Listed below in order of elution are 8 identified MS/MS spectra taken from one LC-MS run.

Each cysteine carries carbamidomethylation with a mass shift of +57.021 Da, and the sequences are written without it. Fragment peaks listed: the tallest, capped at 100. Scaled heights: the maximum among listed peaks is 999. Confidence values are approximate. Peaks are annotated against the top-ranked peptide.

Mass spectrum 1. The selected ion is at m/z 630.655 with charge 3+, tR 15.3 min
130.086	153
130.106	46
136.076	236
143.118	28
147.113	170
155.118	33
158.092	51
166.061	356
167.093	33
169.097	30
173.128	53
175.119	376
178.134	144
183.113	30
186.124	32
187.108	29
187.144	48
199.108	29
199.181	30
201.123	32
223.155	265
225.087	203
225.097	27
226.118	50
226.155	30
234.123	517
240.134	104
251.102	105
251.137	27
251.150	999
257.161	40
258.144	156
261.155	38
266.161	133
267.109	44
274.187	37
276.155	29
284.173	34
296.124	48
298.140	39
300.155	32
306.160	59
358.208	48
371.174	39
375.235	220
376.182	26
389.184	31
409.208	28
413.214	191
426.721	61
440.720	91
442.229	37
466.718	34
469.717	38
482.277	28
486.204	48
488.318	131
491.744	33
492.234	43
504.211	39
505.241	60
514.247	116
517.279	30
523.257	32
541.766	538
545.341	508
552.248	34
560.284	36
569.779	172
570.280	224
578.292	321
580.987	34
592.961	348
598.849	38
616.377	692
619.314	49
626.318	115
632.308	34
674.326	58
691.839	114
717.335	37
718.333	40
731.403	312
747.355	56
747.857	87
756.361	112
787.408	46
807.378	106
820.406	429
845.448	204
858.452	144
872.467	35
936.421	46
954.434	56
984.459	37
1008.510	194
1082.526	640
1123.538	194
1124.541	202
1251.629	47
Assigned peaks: 175.119: y1; 274.187: y2; 375.235: y3; 488.318: y4; 545.341: y5; 616.377: y6; 731.403: y7; 845.448: y8; 1008.510: y9; 1123.538: y10; 1251.629: y11; 626.318: y11^2; 691.839: y12^2; 756.361: y13^2; 820.406: y14^2; 592.961: y15^3; 251.150: b2; 523.257: b8^2; 158.092: y1-NH3; 257.161: y2-NH3; 358.208: y3-NH3; 747.355: y13-H2O^2; 223.155: a2; 173.128: internal-TV-CO; 183.113: internal-TV-H2O; 201.123: internal-TV; 240.134: internal-KE-H2O; 258.144: internal-KE; 266.161: internal-HK; 371.174: internal-KEM-H2O; 389.184: internal-KEM; 504.211: internal-EMKD; 517.279: internal-KEMK; 136.076: Y immonium; 747.857: y13-H2O^2+i; 1124.541: y10+i
Call: LHKEMKDYNDAGITVR (confidence 99%)
Molecular formula: C81H132N24O26S; Taxon: Aliivibrio salmonicida

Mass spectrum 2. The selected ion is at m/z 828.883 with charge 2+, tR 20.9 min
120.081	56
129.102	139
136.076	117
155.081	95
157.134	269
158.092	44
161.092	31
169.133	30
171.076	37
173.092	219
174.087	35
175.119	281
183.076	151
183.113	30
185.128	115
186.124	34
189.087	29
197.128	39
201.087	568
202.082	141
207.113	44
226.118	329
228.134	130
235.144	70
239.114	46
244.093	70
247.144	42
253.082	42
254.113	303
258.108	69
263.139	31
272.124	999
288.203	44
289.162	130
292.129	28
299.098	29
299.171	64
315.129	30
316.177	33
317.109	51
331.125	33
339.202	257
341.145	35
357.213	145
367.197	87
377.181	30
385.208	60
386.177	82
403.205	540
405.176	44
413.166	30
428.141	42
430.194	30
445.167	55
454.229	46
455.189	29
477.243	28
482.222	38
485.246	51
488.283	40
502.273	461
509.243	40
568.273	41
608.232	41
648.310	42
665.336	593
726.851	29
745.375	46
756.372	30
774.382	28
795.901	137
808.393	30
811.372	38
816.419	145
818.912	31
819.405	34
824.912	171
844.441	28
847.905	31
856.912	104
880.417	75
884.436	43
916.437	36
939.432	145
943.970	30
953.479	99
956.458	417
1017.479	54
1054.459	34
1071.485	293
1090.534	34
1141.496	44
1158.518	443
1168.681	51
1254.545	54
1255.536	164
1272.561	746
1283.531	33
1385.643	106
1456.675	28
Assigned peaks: 175.119: y1; 289.162: y2; 403.205: y3; 502.273: y4; 665.336: y5; 956.458: y7; 1071.485: y8; 1158.518: y9; 1272.561: y10; 1385.643: y11; 1456.675: y12; 201.087: b2; 272.124: b3; 385.208: b4; 158.092: y1-NH3; 386.177: y3-NH3; 485.246: y4-NH3; 648.310: y5-NH3; 939.432: y7-NH3; 1054.459: y8-NH3; 1141.496: y9-NH3; 1255.536: y10-NH3; 183.076: b2-H2O; 254.113: b3-H2O; 367.197: b4-H2O; 482.222: b5-NH3; 568.273: b6-H2O; 173.092: a2; 357.213: a4; 157.134: internal-AI-CO; 174.087: internal-NS-CO; 185.128: internal-AI; 202.082: internal-NS; 228.134: internal-IN; 235.144: internal-YV-CO; 244.093: internal-DQ; 263.139: internal-YV; 292.129: internal-QY; 299.098: internal-NSD-H2O; 299.171: internal-AIN; 317.109: internal-NSD; 331.125: internal-SDQ; 377.181: internal-YVN; 430.194: internal-INSD; 445.167: internal-NSDQ; 455.189: internal-QYY; 136.076: Y immonium
Call: EAAINSDQYYVNNR (confidence 99%)
Molecular formula: C70H105N21O26; Taxon: Aliivibrio salmonicida

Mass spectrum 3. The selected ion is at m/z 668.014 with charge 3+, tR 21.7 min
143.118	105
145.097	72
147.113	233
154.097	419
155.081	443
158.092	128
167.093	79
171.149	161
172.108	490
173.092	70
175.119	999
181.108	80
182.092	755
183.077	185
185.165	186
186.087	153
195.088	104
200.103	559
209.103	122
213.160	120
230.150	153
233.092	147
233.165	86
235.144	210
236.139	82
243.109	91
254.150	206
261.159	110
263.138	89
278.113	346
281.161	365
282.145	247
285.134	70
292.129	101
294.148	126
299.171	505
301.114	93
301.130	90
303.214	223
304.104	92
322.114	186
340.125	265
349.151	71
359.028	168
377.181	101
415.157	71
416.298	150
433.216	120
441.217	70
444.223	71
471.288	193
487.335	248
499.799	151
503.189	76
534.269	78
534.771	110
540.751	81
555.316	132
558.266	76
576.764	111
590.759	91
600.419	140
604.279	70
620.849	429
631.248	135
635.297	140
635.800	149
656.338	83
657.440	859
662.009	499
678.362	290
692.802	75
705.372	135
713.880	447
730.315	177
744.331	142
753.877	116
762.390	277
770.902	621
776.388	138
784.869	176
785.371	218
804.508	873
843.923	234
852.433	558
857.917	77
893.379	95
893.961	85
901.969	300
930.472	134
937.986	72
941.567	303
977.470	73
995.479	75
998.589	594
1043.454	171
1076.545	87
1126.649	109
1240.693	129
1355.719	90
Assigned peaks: 175.119: y1; 303.214: y2; 416.298: y3; 487.335: y4; 600.419: y5; 657.440: y6; 804.508: y7; 941.567: y8; 471.288: y8^2; 998.589: y9; 499.799: y9^2; 1126.649: y10; 1240.693: y11; 620.849: y11^2; 1355.719: y12; 678.362: y12^2; 713.880: y13^2; 770.902: y14^2; 852.433: y15^2; 901.969: y16^2; 200.103: b2; 299.171: b3; 158.092: y1-NH3; 555.316: y10-NH3^2; 705.372: y13-NH3^2; 762.390: y14-NH3^2; 843.923: y15-NH3^2; 182.092: b2-H2O; 183.077: b2-NH3; 281.161: b3-H2O; 282.145: b3-NH3; 444.223: b4-H2O; 558.266: b5-H2O; 744.331: b7-H2O; 1043.454: b10-H2O; 590.759: b11-H2O^2; 692.802: b13-H2O^2; 784.869: b15-H2O^2; 172.108: a2; 662.009: precursor-H2O^3; 167.093: internal-GH-CO; 186.087: internal-NA; 195.088: internal-GH; 235.144: internal-VY-CO; 243.109: internal-NQ; 263.138: internal-VY; 278.113: internal-YN; 285.134: internal-HF; 301.114: internal-NAD; 349.151: internal-YNA; 377.181: internal-VYN; 415.157: internal-NADN; 785.371: b15-H2O^2+i
Call: QAVYNADNQGHFGLALKR (confidence 99%)
Molecular formula: C88H136N28O26; Taxon: Aliivibrio salmonicida
Looks chimeric with: DSHYQVYFM(ox)K/2 at m/z 667.30, with 147.113: y1; 294.148: y2; 340.125: b3; 441.217: y3; 503.189: b4; 604.279: y4; 631.248: b5; 730.315: b6; 893.379: b7

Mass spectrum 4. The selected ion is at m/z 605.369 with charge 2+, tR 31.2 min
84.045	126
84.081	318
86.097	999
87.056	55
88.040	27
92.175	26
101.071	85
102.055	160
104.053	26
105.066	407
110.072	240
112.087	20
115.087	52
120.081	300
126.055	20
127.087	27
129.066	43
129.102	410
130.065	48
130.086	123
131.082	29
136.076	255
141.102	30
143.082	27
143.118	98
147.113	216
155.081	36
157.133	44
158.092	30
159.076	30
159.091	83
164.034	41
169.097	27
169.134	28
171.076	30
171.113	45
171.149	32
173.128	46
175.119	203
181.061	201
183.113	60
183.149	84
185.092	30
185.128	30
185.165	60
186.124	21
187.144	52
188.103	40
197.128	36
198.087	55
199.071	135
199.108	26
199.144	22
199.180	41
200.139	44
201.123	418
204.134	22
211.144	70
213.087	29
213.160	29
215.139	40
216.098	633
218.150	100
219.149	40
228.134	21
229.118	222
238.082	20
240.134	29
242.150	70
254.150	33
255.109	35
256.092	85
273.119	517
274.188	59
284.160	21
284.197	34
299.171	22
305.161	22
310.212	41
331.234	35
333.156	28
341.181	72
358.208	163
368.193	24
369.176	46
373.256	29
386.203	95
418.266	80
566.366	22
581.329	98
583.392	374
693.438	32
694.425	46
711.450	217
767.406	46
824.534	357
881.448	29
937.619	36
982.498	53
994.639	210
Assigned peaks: 175.119: y1; 274.188: y2; 373.256: y3; 583.392: y5; 711.450: y6; 824.534: y7; 937.619: y8; 994.639: y9; 216.098: b2; 273.119: b3; 386.203: b4; 158.092: y1-NH3; 566.366: y5-NH3; 694.425: y6-NH3; 198.087: b2-H2O; 199.071: b2-NH3; 255.109: b3-H2O; 256.092: b3-NH3; 368.193: b4-H2O; 369.176: b4-NH3; 188.103: a2; 358.208: a4; 143.118: internal-GI-CO; 171.113: internal-GI; 171.149: internal-VV-CO; 183.149: internal-PI-CO; 185.165: internal-IV-CO; 199.144: internal-VV; 211.144: internal-PI; 213.160: internal-IV; 242.150: internal-IQ; 284.197: internal-GII; 299.171: internal-QGI; 310.212: internal-PIV; 84.045: Q-NH3 immonium; 86.097: L/I immonium; 101.071: Q immonium; 112.087: R-NH3 immonium
Call: SQGIIQPIVVR (confidence 99%)
Molecular formula: C54H96N16O15; Taxon: Aliivibrio salmonicida
Looks chimeric with: VETNWYSLAK/2 at m/z 605.81, with 147.113: y1; 218.150: y2; 229.118: b2; 331.234: y3; 418.266: y4; 581.329: y5; 767.406: y6; 881.448: y7; 982.498: y8

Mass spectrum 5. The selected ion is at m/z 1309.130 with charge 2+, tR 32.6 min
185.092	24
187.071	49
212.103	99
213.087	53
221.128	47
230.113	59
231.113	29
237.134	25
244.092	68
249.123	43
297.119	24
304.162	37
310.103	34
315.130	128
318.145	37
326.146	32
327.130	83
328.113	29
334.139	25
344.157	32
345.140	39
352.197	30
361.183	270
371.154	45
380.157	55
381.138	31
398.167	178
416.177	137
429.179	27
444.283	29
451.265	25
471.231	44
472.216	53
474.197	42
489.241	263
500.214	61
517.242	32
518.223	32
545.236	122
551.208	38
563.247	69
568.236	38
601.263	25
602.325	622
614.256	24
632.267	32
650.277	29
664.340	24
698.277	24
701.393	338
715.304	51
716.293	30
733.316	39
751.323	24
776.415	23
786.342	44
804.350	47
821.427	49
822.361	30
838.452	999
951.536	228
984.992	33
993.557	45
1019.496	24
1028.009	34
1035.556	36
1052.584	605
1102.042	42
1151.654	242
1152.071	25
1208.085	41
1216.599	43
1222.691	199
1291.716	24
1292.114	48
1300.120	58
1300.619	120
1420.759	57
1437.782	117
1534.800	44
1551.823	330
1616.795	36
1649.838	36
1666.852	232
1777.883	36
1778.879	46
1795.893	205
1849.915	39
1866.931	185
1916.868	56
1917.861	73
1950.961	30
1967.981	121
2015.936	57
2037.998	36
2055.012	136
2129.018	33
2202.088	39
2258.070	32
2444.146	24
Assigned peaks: 304.162: y2; 361.183: y3; 489.241: y4; 602.325: y5; 701.393: y6; 838.452: y7; 951.536: y8; 1052.584: y9; 1151.654: y10; 1222.691: y11; 1437.782: y13; 1551.823: y14; 776.415: y14^2; 1666.852: y15; 1795.893: y16; 1866.931: y17; 1967.981: y18; 2055.012: y19; 1028.009: y19^2; 2202.088: y20; 1152.071: y21^2; 187.071: b2; 315.130: b3; 416.177: b4; 563.247: b5; 650.277: b6; 751.323: b7; 822.361: b8; 1916.868: b18; 2015.936: b19; 2129.018: b20; 344.157: y3-NH3; 471.231: y4-H2O; 472.216: y4-NH3; 821.427: y7-NH3; 1035.556: y9-NH3; 1291.716: y12-H2O; 1420.759: y13-NH3; 1534.800: y14-NH3; 1649.838: y15-NH3; 1777.883: y16-H2O; 1778.879: y16-NH3; 1849.915: y17-NH3; 1950.961: y18-NH3; 2037.998: y19-NH3; 1019.496: y19-NH3^2; 297.119: b3-H2O; 398.167: b4-H2O; 545.236: b5-H2O; 632.267: b6-H2O; 733.316: b7-H2O; 804.350: b8-H2O; 1300.120: precursor-H2O^2; 1300.619: precursor-NH3^2; 212.103: internal-QT-H2O; 221.128: internal-TF-CO; 230.113: internal-QT; 231.113: internal-TF-H2O; 237.134: internal-HV; 244.092: internal-DQ; 249.123: internal-TF; 327.130: internal-DQT-H2O; 345.140: internal-DQT; 352.197: internal-TIH; 451.265: internal-VTIH; 1917.861: b18+i
Call: ADQTFSTAEDNQSAVTIHVLQGER (confidence 99%)
Molecular formula: C109H173N33O42; Taxon: Aliivibrio salmonicida

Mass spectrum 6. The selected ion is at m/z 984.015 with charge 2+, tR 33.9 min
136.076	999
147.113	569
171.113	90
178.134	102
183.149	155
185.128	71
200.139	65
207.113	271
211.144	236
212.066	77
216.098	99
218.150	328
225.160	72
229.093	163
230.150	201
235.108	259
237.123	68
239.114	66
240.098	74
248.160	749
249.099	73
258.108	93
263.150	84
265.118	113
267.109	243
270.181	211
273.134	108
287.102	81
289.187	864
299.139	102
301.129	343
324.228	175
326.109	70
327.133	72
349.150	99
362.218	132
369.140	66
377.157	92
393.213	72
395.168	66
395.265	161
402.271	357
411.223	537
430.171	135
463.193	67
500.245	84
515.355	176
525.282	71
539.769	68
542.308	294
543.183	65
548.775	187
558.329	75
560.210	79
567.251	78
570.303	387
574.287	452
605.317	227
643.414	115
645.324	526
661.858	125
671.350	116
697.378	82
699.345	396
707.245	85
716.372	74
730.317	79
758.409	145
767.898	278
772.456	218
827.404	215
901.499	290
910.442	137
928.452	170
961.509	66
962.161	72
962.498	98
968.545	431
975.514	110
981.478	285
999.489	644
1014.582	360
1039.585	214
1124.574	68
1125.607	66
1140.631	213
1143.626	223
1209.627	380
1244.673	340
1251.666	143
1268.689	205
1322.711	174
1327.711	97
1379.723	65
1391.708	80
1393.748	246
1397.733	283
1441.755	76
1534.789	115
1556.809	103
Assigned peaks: 147.113: y1; 248.160: y2; 411.223: y3; 574.287: y4; 645.324: y5; 758.409: y6; 968.545: y8; 1039.585: y9; 1140.631: y10; 1268.689: y11; 1397.733: y12; 1534.789: y13; 767.898: y13^2; 171.113: b2; 270.181: b3; 570.303: b5; 699.345: b6; 827.404: b7; 928.452: b8; 999.489: b9; 500.245: b9^2; 548.775: b10^2; 1209.627: b11; 605.317: b11^2; 1322.711: b12; 661.858: b12^2; 1393.748: b13; 697.378: b13^2; 1556.809: b14; 230.150: y2-H2O; 393.213: y3-H2O; 1251.666: y11-NH3; 1379.723: y12-H2O; 910.442: b8-H2O; 981.478: b9-H2O; 539.769: b10-H2O^2; 542.308: a5; 671.350: a6; 183.149: internal-PL-CO; 185.128: internal-IA; 211.144: internal-PL; 237.123: internal-YT-CO; 239.114: internal-HE-CO; 240.098: internal-EQ-H2O; 249.099: internal-HE-H2O; 258.108: internal-EQ; 265.118: internal-YT; 267.109: internal-HE; 273.134: internal-YH-CO; 299.139: internal-YY-CO; 301.129: internal-YH; 324.228: internal-PLI; 327.133: internal-YY; 377.157: internal-HEQ-H2O; 395.168: internal-HEQ; 395.265: internal-APLI; 430.171: internal-YHE; 558.329: internal-PLIAY; 136.076: Y immonium
Call: LGVYHEQTAPLIAYYTK (confidence 99%)
Molecular formula: C93H139N21O26; Taxon: Aliivibrio salmonicida
Looks chimeric with: YANNNM(ox)TELEEQLIAAK/2 at m/z 984.47, with 218.150: y2; 235.108: b2; 289.187: y3; 349.150: b3; 402.271: y4; 463.193: b4; 515.355: y5; 643.414: y6; 772.456: y7; 901.499: y8; 1014.582: y9; 1143.626: y10; 1244.673: y11; 1391.708: y12

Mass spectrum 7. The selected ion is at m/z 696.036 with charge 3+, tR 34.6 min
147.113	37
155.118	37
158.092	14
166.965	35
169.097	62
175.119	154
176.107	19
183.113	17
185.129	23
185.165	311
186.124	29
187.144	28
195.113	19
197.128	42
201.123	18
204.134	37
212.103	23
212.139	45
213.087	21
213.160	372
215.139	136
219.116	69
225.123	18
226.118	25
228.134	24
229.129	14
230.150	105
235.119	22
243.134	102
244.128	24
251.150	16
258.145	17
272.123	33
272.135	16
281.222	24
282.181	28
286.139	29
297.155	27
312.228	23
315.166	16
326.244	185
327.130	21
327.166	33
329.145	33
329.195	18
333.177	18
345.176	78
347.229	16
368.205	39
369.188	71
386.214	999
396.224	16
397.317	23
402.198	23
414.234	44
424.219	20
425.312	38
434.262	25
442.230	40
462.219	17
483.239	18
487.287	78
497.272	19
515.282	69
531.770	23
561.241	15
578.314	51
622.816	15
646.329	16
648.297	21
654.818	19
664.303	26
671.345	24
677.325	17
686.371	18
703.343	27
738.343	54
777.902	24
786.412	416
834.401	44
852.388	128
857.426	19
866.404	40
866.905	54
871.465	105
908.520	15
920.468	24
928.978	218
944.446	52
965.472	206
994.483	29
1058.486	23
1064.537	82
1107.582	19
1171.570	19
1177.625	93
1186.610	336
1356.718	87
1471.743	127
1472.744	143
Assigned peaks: 175.119: y1; 386.214: y3; 664.303: y5; 531.770: y8^2; 786.412: y13^2; 871.465: y15^2; 928.978: y16^2; 230.150: b2; 345.176: b3; 402.198: b4; 515.282: b5; 258.145: b5^2; 158.092: y1-NH3; 272.135: y2-NH3; 368.205: y3-H2O; 369.188: y3-NH3; 777.902: y13-NH3^2; 920.468: y16-NH3^2; 212.139: b2-H2O; 327.166: b3-H2O; 497.272: b5-H2O; 487.287: a5; 282.181: internal-IPA; 286.139: internal-DGI; 327.130: internal-DPN; 414.234: internal-KDGI
Call: TKDGIPAIVERLEYDPNR (confidence 90%)
Molecular formula: C91H148N26O30; Taxon: Aliivibrio salmonicida

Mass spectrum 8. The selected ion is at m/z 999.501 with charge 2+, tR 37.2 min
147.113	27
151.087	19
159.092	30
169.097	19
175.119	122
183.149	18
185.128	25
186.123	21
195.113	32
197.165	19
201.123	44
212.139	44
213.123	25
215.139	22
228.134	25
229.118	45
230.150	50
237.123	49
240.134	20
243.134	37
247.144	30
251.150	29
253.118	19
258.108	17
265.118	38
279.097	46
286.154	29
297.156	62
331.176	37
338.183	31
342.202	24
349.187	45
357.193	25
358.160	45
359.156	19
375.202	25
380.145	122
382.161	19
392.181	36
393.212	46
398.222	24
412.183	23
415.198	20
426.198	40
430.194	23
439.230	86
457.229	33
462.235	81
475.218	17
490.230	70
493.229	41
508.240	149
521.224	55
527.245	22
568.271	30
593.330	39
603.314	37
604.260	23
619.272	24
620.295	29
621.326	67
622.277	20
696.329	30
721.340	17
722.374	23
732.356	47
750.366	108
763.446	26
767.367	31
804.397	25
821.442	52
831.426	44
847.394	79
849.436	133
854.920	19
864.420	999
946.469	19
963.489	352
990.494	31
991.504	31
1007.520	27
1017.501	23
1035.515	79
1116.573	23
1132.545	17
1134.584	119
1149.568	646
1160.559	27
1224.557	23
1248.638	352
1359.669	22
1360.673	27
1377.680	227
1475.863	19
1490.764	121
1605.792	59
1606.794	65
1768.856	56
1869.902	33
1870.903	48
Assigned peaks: 175.119: y1; 338.183: y2; 439.230: y3; 568.271: y4; 696.329: y5; 767.367: y6; 864.420: y7; 963.489: y8; 1149.568: y9; 1248.638: y10; 1377.680: y11; 1490.764: y12; 1605.792: y13; 1768.856: y14; 1869.902: y15; 230.150: b2; 393.212: b3; 508.240: b4; 621.326: b5; 750.366: b6; 849.436: b7; 1035.515: b8; 1134.584: b9; 847.394: y7-NH3; 946.469: y8-NH3; 1132.545: y9-NH3; 1359.669: y11-H2O; 212.139: b2-H2O; 213.123: b2-NH3; 375.202: b3-H2O; 490.230: b4-H2O; 603.314: b5-H2O; 732.356: b6-H2O; 831.426: b7-H2O; 1017.501: b8-H2O; 1116.573: b9-H2O; 593.330: a5; 722.374: a6; 821.442: a7; 1007.520: a8; 990.494: precursor-H2O^2; 169.097: internal-PA; 201.123: internal-DL-CO; 215.139: internal-LE-CO; 229.118: internal-DL; 237.123: internal-TY-CO; 243.134: internal-LE; 258.108: internal-QE; 265.118: internal-TY; 279.097: internal-YD; 286.154: internal-VW; 297.156: internal-PAQ; 342.202: internal-LEV; 358.160: internal-DLE; 359.156: internal-QET; 380.145: internal-TYD; 392.181: internal-YDL; 415.198: internal-EVW; 426.198: internal-PAQE; 430.194: internal-AQET; 457.229: internal-DLEV; 493.229: internal-TYDL; 521.224: internal-YDLE; 527.245: internal-PAQET; 159.092: W immonium; 1360.673: y11-H2O+i; 1606.794: y13+i; 1870.903: y15+i
Call: KTYDLEVWVPAQETYR (confidence 99%)
Molecular formula: C92H136N22O28; Taxon: Aliivibrio salmonicida

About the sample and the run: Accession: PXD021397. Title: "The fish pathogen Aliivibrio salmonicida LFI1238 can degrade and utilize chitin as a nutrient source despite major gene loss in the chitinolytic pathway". Sample: Aliivibrio salmonicida LFI1238. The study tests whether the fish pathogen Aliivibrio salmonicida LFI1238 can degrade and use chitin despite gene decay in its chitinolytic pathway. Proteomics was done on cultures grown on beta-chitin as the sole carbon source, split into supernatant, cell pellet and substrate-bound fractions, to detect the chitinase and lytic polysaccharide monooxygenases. Recorded for this sample: strain: LFI1238; medium: minimal medium with 1% beta-chitin as sole carbon source; time: mid-exponential phase. Proteins were cut into peptides with trypsin. Instrument: Q Exactive (fragmentation by HCD).